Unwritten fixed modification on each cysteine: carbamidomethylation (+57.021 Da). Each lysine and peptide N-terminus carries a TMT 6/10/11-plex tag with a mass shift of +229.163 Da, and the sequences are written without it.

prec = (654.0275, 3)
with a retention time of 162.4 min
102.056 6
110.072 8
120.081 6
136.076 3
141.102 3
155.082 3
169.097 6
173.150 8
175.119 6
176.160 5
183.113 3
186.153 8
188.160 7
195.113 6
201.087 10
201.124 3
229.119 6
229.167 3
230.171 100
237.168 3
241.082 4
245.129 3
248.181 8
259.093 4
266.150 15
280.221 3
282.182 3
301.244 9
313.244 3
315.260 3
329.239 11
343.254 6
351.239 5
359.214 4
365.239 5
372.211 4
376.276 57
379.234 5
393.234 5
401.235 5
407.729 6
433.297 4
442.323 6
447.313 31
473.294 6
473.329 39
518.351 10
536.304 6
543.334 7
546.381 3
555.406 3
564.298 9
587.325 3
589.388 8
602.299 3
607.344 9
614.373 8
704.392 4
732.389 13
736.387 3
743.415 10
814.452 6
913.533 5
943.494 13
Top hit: EALAEAEVEEAAAAK (near certain, 99%)
PTMs: only the fixed ones; Elemental formula: C79[13C]8H144N18[15N]2O30; Calculated monoisotopic mass: 1959.0566 Da; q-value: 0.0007; From protein: W2 domain-containing protein (EHUX00137_LOCUS42897, A0A7S3X2J2); Protein positions: 220-234; Observed mass: 1959.061 Da; Order taken from the database: A2-L3, V8-A11
Fragment assignments:
230.171 tag ion
376.276 y1
447.313 y2
943.494 b7
518.351 y3
743.415 b5
589.388 y4
614.373 b4
543.334 b3
102.056 imm. E
814.452 b6
359.214 b1

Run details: Organism(s): Emiliania huxleyi. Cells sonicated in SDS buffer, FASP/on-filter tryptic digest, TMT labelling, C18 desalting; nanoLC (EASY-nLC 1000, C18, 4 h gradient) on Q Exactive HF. Enzyme used for proteolysis: trypsin. Peptides were fragmented with HCD and the spectra were recorded on Q Exactive HF.